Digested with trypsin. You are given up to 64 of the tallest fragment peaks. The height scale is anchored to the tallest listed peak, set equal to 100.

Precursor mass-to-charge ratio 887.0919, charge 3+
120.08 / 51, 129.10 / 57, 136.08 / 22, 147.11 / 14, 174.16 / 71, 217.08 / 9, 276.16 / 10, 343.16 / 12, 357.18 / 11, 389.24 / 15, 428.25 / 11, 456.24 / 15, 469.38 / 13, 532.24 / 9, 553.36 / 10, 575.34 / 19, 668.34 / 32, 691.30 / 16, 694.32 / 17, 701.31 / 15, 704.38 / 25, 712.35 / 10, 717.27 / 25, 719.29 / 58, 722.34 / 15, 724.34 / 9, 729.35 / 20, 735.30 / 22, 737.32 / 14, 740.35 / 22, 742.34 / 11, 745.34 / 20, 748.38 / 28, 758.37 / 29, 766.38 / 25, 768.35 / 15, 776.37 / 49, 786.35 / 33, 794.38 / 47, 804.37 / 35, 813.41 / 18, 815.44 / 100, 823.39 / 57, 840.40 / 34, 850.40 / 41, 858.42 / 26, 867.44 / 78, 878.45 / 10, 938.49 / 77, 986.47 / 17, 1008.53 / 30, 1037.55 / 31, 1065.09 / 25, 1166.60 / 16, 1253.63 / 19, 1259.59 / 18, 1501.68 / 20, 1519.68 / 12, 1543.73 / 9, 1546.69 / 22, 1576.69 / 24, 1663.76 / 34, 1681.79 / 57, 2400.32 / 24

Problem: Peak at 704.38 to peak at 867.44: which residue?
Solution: Peak-to-peak difference 163.06; matches tyrosine (Y), residue mass 163.06.

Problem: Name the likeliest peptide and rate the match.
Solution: {"ALN(+0.98)GVSSDIQGTDFSEVAYESVLEK": "probable, 95%"}

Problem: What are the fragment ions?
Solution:
y1: 147.11
y2: 276.16
y3: 389.24
y5: 575.34
y6: 704.38
y7: 867.44
y8: 938.49
y9: 1037.55
y10: 1166.60
y11: 1253.63
y13 2+: 758.37
b4: 357.18
b5: 456.24
b8: 745.34
b9: 858.42
b10: 986.47
b13: 1259.59
y1-H2O: 129.10
b9-H2O: 840.40
a5: 428.25
imm. F: 120.08
imm. Y: 136.08